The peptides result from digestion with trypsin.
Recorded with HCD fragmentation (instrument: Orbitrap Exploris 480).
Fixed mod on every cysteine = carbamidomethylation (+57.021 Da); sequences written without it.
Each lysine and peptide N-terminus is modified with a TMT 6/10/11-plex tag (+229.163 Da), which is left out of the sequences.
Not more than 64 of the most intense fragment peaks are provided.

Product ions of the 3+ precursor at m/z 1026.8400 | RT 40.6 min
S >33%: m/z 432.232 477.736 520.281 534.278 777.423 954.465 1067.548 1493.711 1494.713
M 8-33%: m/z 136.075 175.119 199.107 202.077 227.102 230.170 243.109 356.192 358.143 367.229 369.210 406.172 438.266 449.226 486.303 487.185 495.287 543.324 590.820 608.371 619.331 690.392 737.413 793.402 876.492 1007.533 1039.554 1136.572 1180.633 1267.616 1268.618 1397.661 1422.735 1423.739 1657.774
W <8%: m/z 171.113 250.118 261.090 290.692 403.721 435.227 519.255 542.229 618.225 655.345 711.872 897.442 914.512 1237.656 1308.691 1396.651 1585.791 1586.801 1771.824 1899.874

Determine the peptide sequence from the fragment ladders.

Since the precursor at m/z 1026.8400 has charge 3+, its neutral mass is 3077.498 Da.

With water plus a proton (19.018) as the starting point, the y ladder from the C-terminus reads:
y1 175.119: +156.101 = R
y? 486.303: +311.184 = a gap of unknown composition
y? 543.324: +57.021 = G
y? 690.392: +147.068 = F
y? 777.423: +87.031 = S
y? 876.492: +99.069 = V
y? 1007.533: +131.041 = M
y? 1136.572: +129.039 = E
y? 1267.616: +131.044 = M
y? 1396.651: +129.035 = E
y? 1493.711: +97.060 = P
Intact peptide (MH+) less the final y ion: 1584.79 = a gap of unknown composition

In the b series, reading runs from the N-terminus and begins at a proton (1.007):
b1 367.229: +366.222 = H with the terminal +229.16
b2 438.266: +71.037 = A
b3 495.287: +57.021 = G
b4 608.371: +113.084 = L/I
b5 737.413: +129.042 = E
b6 897.442: +160.029 = C(+57.02)
b7 954.465: +57.023 = G
b8 1067.548: +113.083 = L/I
b9 1180.633: +113.085 = L/I
b10 1237.656: +57.023 = G
b11 1308.691: +71.035 = A
b12 1422.735: +114.044 = N
b13 1585.791: +163.056 = Y

These steps get as far as HAGLECGLLGANYPEMEMVSFG[311.184 Da]R, leaving the gaps open. L stands for leucine or isoleucine, which have the same mass.

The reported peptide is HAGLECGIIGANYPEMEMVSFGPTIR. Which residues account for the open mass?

Gap 311.184 -> PTI (311.185)
Peptide mass: 3077.498 Da (calculated).

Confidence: high, 99%
Peak assignments:
ion	m/z
Imm-Y	136.08
int GL	171.11
y1	175.12
int PT	199.11
int PE	227.10
tag ion	230.17
int GAN	243.11
int EM	261.09
int IGAN	356.19
int PEM	358.14
b1	367.23
b5 2+	369.21
int GANY	406.17
b2	438.27
b6 2+	449.23
b7 2+	477.74
y4	486.30
int PEME	487.19
b3	495.29
b8 2+	534.28
y5	543.32
b9 2+	590.82
b4	608.37
int PEMEM	618.23
b10 2+	619.33
y6	690.39
b12 2+	711.87
b5	737.41
y7	777.42
b13 2+	793.40
y8	876.49
b6	897.44
b7	954.47
y9	1007.53
a8	1039.55
b8	1067.55
y10	1136.57
b9	1180.63
b10	1237.66
y11	1267.62
y11 iso1	1268.62
b11	1308.69
y12	1396.65
y12 iso1	1397.66
b12	1422.74
b12 iso1	1423.74
y13	1493.71
y13 iso1	1494.71
b13	1585.79
b13 iso1	1586.80